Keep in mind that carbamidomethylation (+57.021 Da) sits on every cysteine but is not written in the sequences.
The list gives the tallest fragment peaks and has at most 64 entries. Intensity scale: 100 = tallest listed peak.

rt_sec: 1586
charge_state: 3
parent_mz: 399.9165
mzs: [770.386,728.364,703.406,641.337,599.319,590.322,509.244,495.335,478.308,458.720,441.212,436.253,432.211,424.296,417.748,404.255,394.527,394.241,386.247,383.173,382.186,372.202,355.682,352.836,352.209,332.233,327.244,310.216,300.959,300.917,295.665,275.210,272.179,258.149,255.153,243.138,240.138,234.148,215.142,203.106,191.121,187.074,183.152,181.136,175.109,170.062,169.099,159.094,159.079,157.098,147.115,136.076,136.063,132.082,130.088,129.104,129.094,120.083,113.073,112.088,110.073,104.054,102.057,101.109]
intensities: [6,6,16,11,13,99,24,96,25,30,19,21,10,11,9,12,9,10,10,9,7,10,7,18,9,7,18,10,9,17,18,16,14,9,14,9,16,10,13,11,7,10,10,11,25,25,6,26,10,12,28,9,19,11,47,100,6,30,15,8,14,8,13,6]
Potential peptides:
1. KVVPAIGEEKK (near certain, 99%)
Mods: none; Chemical formula: C54H96N14O16; Theoretical neutral mass: 1196.7129 Da; Precursor mass error: +12.3 ppm; Intensity explained: 52%; Bond coverage: 7 of 10; Observed mass: 1196.728 Da
Explained peaks: 129.104 y1-H2O; 590.322 y5; 495.335 b5; 130.088 y1-NH3; 147.115 y1; 478.308 b5-NH3; 436.253 y8++; 327.244 b3; 295.665 y5++; 275.210 y2; 703.406 y6; 102.057 E immonium; 404.255 y3; 424.296 b4; 386.247 y3-H2O; 310.216 b3-NH3; 159.079 GE-CO internal; 394.241 p-NH3+++; 187.074 GE internal; 258.149 y4-H2O++; 352.209 y6++; 101.109 a1; 169.099 PA internal

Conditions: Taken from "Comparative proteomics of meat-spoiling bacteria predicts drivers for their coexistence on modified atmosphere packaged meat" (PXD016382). Conditions of this sample: material: bacterial cells; medium: meat simulation medium; time: exponential growth phase. Enzymatic digestion was performed using trypsin. The instrument in this experiment was Q Exactive HF-X; ions were fragmented by HCD.